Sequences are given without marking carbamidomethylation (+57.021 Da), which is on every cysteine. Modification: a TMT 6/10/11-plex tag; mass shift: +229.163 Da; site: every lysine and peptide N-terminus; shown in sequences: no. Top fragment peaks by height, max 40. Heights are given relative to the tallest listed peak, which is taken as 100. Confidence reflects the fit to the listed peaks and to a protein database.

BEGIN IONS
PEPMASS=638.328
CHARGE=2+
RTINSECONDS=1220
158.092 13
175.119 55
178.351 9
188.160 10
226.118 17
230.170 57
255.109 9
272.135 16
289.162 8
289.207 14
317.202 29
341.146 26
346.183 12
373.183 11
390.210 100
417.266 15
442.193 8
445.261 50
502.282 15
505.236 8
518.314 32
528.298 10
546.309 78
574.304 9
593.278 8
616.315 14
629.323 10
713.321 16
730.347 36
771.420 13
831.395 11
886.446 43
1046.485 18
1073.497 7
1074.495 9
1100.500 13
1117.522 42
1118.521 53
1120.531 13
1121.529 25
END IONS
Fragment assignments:
mz,ion
158.09,y1-NH3
175.12,y1
226.12,PQ internal
230.17,whole tag
272.14,y2-NH3
289.16,y2
289.21,a1
317.20,b1
341.15,PQD internal
373.18,y3-NH3
390.21,y3
417.27,a2
442.19,TPQD internal
445.26,b2
505.24,y4
518.31,a3
528.30,b3-H2O
546.31,b3
629.32,prec-H2O++
713.32,y6-NH3
730.35,y6
771.42,b5
831.40,y7
886.45,b6
ID: SQTPQDTNR (confidence 99%)
Formula: C48[13C]4H87N16[15N]O20; Monoisotopic mass: 1274.6418 Da; Explained intensity: 72%; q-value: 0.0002

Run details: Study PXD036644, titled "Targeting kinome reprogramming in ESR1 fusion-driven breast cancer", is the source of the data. The study's record names Homo sapiens and Mus musculus. Sample details: material: patient-derived xenograft tumor; clinical group: ER-positive breast cancer; fraction: 05. Enzyme: trypsin. Spectra were acquired by HCD fragmentation; the instrument was LTQ Orbitrap.